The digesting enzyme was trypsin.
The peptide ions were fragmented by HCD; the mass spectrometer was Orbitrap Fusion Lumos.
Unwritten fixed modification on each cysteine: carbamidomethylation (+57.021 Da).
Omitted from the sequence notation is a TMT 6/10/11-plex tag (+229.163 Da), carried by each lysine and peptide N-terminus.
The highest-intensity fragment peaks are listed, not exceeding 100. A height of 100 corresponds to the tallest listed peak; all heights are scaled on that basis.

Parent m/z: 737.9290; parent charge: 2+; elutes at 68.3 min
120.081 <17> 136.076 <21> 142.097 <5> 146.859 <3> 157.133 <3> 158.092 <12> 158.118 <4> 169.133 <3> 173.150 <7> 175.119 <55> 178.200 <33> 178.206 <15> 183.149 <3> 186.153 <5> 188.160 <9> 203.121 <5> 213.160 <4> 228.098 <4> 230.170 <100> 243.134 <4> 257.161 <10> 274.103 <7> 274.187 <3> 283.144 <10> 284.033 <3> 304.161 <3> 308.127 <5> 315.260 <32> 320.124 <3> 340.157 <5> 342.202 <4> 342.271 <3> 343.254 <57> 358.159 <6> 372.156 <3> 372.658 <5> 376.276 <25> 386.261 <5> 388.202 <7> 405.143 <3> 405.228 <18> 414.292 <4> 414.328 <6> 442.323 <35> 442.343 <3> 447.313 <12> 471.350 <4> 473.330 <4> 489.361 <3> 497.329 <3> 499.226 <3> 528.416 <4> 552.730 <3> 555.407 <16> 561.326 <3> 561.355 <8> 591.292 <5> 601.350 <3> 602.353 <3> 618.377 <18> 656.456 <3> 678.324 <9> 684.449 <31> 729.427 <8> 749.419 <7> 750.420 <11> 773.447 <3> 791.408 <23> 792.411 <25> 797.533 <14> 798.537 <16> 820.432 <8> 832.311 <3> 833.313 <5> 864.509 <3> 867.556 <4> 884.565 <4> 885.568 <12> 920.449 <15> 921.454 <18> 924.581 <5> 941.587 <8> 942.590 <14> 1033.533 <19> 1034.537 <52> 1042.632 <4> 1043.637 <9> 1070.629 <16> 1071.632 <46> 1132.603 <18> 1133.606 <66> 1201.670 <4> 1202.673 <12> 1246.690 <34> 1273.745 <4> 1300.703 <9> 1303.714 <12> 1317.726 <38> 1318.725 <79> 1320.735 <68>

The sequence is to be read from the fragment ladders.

From precursor m/z 737.9290 and charge 2+, the neutral mass comes to 1473.843 Da.

From a start of water plus a proton (19.018), the y ions read from the C-terminal end:
y1 175.119: +156.101 = R
y2 274.187: +99.068 = V
y3 405.228: +131.041 = M
y ion 591.292: +186.064 = maybe W, or A + D, or E + G; order not shown
y ion 678.324: +87.032 = S
y ion 791.408: +113.084 = L/I
y ion 920.449: +129.041 = E
y ion 1033.533: +113.084 = L/I
y ion 1132.603: +99.070 = V
What remains between the final y ion and the whole peptide (MH+)? 342.25 = L/I with the terminal +229.16

Starting from a proton (1.007), the b series reads from the N-terminus:
b1 343.254: +342.247 = L/I with the terminal +229.16
b2 442.323: +99.069 = V
b3 555.407: +113.084 = L/I
b4 684.449: +129.042 = E
b5 797.533: +113.084 = L/I
b6 884.565: +87.032 = S
b7 941.587: +57.022 = G
b8 1070.629: +129.042 = E
b9 1201.670: +131.041 = M
From the last b ion to the whole peptide (MH+ - H2O): 255.17 = maybe R + V; order not shown

The matching peptide is LVLELSGEMVR; 1473.843 Da is its calculated mass. The steps do not tell L from I, so the letters chosen there are not shown by the ladders.

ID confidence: almost certain, 99%
Explained peaks:
tag ion 230.170
b1 343.254
y1 175.119
b2 442.323
a1 315.260
b4 684.449
y7 791.408
y9 1033.533
y10 1132.603
y3 405.228
b8 1070.629
b3 555.407
y8 920.449
b5 797.533
y1-NH3 158.092
y2-NH3 257.161
y6 678.324
b7 941.587
internal SGE 274.103
y3-NH3 388.202
a2 414.328
y5 591.292
internal VLE 342.202
b9 1201.670
b6 884.565
a8 1042.632
a4 656.456
y2 274.187
internal SGEM 405.143